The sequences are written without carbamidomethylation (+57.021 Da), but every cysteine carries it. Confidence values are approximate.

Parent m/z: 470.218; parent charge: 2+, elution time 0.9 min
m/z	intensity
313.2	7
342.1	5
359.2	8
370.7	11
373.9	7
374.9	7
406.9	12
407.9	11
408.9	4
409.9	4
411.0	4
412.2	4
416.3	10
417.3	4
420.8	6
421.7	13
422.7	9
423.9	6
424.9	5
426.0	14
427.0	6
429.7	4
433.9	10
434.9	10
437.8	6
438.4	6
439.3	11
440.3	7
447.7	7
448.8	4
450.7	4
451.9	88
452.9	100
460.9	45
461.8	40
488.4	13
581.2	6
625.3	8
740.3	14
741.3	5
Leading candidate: AQDHESPR
Posterior probability: 0.99
Monoisotopic mass: 938.4206 Da
Explained intensity: 22%
Bonds covered: 4 of 7
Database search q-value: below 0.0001
Precursor neutral mass: 938.421 Da
Stretches of unproven order: H4-E5, S6-R8
Fragment annotation:
313.2	7	y5^2
342.1	5	y3-17
359.2	8	y3
370.7	11	y6^2
373.9	7	unassigned
374.9	7	unassigned
406.9	12	unassigned
407.9	11	unassigned
408.9	4	unassigned
409.9	4	unassigned
411.0	4	unassigned
412.2	4	unassigned
416.3	10	unassigned
417.3	4	unassigned
420.8	6	unassigned
421.7	13	unassigned
422.7	9	unassigned
423.9	6	unassigned
424.9	5	unassigned
426.0	14	unassigned
427.0	6	unassigned
429.7	4	unassigned
433.9	10	unassigned
434.9	10	y7^2
437.8	6	unassigned
438.4	6	unassigned
439.3	11	unassigned
440.3	7	unassigned
447.7	7	unassigned
448.8	4	unassigned
450.7	4	unassigned
451.9	88	unassigned
452.9	100	unassigned
460.9	45	p-18^2
461.8	40	unassigned
488.4	13	unassigned
581.2	6	b5
625.3	8	y5
740.3	14	y6
741.3	5	y6 M+1

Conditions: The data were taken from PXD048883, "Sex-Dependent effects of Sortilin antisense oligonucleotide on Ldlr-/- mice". This sample is of Mus musculus origin. The sample: material: aortic arch; genotype: Ldlr knockout; medium: high-fat diet; time: 15 weeks of treatment; treatment: control antisense oligonucleotide (ASO-CT). Protease for the digest: trypsin. The spectra come from Orbitrap Fusion Lumos, and fragmentation was by CID. Low-resolution MS/MS; allow 0.5 m/z on fragment masses.